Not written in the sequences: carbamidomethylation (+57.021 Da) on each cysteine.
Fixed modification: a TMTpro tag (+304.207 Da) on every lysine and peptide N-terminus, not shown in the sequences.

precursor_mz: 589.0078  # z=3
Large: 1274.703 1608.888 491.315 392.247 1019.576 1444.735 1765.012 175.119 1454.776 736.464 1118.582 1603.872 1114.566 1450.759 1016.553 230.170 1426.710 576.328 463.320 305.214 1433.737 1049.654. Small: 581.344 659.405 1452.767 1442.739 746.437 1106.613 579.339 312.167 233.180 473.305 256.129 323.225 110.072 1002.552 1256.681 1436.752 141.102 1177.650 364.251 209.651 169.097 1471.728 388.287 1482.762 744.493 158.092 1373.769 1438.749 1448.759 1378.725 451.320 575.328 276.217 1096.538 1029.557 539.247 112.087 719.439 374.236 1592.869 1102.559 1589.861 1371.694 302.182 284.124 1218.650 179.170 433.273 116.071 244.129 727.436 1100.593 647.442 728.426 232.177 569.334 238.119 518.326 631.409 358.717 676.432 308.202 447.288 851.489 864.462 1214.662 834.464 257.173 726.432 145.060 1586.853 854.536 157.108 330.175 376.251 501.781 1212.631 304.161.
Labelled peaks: 175.119 (y1), 304.161 (y2), 736.464 (y3), 851.489 (y4), 1019.576 (y6), 1106.613 (y7), 1177.650 (y8), 1274.703 (y9), 1373.769 (y10), 392.247 (b1), 491.315 (b2), 659.405 (b4), 746.437 (b5), 1029.557 (b8), 157.108 (y1-H2O), 158.092 (y1-NH3), 719.439 (y3-NH3), 834.464 (y4-NH3), 1002.552 (y6-NH3), 501.781 (y6-NH3++), 1256.681 (y9-H2O), 473.305 (b2-H2O), 728.426 (b5-H2O), 364.251 (a1), 463.320 (a2), 631.409 (a4), 1765.012 (p), 141.102 (int(PA-CO)), 169.097 (int(PA)), 238.119 (int(PAS-H2O)), 256.129 (int(PAS)), 284.124 (int(PAD)), 539.247 (int(PASPAD)), 112.087 (imm(R-NH3)), 305.214 (intact tag)
ID: SVPASPADKER (0.99)
PTMs: only the fixed ones
Elemental formula: C64[13C]14H131N17[15N]4O24
Matched intensity: 49%
Bond coverage: 9 of 10
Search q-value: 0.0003
Source protein: Ephrin-B3 (EFNB3, A0A9F2RBN3)
Protein positions: 179-189
Protein's organism: Python bivittatus
Residues whose order the peaks leave open: P6-A7

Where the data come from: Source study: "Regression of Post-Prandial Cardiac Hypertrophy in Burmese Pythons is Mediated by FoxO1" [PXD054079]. The material is from Python bivittatus. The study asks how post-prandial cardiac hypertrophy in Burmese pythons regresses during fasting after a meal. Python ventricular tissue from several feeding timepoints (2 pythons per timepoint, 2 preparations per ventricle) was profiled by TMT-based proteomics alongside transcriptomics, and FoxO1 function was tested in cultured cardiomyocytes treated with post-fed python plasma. Recorded for this sample: material: heart ventricle tissue; mixed: pooled feeding timepoints (TMT multiplex). Digestion was done with trypsin. MS/MS acquired on Q Exactive HF-X. The peak lists were processed by MaxQuant, which moves fragments of known charge to their 1+ m/z.